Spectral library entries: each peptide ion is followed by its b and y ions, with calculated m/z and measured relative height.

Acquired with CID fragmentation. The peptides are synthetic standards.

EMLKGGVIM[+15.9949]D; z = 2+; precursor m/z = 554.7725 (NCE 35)
261.090	19	b(2)
281.080	100	y(2)
358.194	5	b(7)²⁺
368.189	2	y(7)²⁺
374.174	8	b(3)
394.164	87	y(3)
414.736	3	b(8)²⁺
424.731	21	y(8)²⁺
488.254	47	b(9)²⁺
490.251	15	y(9)²⁺
493.233	19	y(4)
502.269	10	b(4)
607.276	73	y(6)
616.312	10	b(6)
715.381	27	b(7)
735.371	50	y(7)
828.465	32	b(8)
848.455	35	y(8)

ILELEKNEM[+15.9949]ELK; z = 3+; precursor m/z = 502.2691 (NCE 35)
227.175	10	b(2)
260.197	3	y(2)
268.641	1	y(4)²⁺
356.218	3	b(3)
389.239	1	y(3)
454.231	1	y(7)²⁺
469.302	2	b(4)
485.266	8	b(8)²⁺
518.753	3	y(8)²⁺
575.295	13	y(9)²⁺
623.305	4	b(10)²⁺
639.816	100	y(10)²⁺
696.358	23	y(11)²⁺
779.360	3	y(6)

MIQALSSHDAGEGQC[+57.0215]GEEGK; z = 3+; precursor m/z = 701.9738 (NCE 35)
204.134	2	y(2)
245.132	9	b(2)
333.177	5	y(3)
340.139	3	y(6)²⁺
373.190	14	b(3)
404.169	4	y(7)²⁺
432.679	14	y(8)²⁺
444.228	9	b(4)
462.219	4	y(4)
492.234	2	b(9)²⁺
497.201	6	y(9)²⁺
519.241	25	y(5)
525.711	11	y(10)²⁺
527.753	6	b(10)²⁺
556.264	10	b(11)²⁺
557.312	12	b(5)
618.743	5	y(12)²⁺
620.785	60	b(12)²⁺
644.344	7	b(6)
649.296	16	b(13)²⁺
679.272	44	y(6)
687.273	6	y(13)²⁺
713.325	7	b(14)²⁺
731.376	9	b(7)
774.305	46	y(15)²⁺
793.340	24	b(15)²⁺
807.330	11	y(7)
821.851	9	b(16)²⁺
830.847	38	y(16)²⁺
864.352	36	y(8)
866.366	36	y(17)²⁺
868.435	5	b(8)
886.372	15	b(17)²⁺
930.395	100	y(18)²⁺
950.894	25	b(18)²⁺
979.404	5	b(19)²⁺
986.937	9	y(19)²⁺
993.394	5	y(9)
1050.416	10	y(10)
1054.499	18	b(10)
1111.520	9	b(11)
1240.563	14	b(12)
1297.584	3	b(13)
1425.643	1	b(14)

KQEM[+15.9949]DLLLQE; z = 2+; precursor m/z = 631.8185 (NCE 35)
276.119	27	y(2)
386.203	1	b(3)
389.203	23	y(3)
437.721	8	b(7)²⁺
494.263	47	b(8)²⁺
502.287	16	y(4)
533.239	5	b(4)
558.292	80	b(9)²⁺
615.371	4	y(5)
648.266	3	b(5)
730.398	3	y(6)
761.350	24	b(6)
874.434	87	b(7)
877.434	2	y(7)
987.518	100	b(8)
1006.476	2	y(8)
1115.577	11	b(9)